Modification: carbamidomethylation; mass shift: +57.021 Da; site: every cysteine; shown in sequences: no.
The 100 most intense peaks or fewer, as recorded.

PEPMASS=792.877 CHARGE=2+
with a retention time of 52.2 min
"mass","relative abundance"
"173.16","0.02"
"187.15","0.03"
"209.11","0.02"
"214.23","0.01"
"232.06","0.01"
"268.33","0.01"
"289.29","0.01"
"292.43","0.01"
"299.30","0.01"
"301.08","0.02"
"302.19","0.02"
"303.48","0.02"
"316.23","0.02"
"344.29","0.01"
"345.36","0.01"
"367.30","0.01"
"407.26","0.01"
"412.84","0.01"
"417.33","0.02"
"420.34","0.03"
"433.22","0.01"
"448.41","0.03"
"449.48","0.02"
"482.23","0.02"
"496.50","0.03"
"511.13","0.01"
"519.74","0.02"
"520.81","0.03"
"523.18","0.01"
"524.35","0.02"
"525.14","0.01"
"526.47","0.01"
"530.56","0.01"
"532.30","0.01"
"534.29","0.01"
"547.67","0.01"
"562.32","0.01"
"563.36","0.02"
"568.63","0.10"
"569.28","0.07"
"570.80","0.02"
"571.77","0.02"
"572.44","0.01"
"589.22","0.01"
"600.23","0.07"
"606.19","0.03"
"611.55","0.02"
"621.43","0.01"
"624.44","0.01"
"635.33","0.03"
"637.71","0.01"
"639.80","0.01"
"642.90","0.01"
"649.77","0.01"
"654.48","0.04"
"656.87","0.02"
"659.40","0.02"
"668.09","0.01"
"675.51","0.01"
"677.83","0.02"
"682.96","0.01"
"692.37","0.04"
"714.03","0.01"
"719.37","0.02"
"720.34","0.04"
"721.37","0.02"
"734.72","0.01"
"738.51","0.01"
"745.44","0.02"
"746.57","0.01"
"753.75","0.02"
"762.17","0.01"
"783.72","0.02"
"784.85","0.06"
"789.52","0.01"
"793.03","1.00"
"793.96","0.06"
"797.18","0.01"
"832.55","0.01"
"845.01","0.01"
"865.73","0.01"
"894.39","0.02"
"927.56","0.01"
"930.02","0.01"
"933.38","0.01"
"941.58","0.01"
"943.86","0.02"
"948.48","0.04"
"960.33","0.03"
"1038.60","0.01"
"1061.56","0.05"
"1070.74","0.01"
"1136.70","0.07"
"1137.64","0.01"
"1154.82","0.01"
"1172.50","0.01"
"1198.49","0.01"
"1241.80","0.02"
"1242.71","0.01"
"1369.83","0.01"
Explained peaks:
417.33	y3 +NQR
659.40	y5 +EL
948.48	y7 +CE
1061.56	y8 +L
1198.49	y9 +H
600.23	y9 2+
635.33	y10 2+ +A
316.23	b3 +SDL
524.35	b5 +AH
797.18	b7 +LC
783.72	precursor-H2O 2+
784.85	precursor-NH3 2+
Rank 1: SDLAHLCEELNQR, very high, 99%
Modifications: only the fixed ones
Molecular formula: C64H105N21O24S
Matched intensity: 12%
Bond coverage: 7 of 12
Observed mass: 1583.739 Da

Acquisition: Taxon: Methylorubrum extorquens PA1. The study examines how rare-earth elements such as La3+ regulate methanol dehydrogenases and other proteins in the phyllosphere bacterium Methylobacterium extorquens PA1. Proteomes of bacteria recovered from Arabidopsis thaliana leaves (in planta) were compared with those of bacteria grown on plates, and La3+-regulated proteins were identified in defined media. Protein digestion was performed with trypsin. Instrument and fragmentation method: Orbitrap Fusion, HCD. The fragment scans are low resolution (about ±0.5 m/z).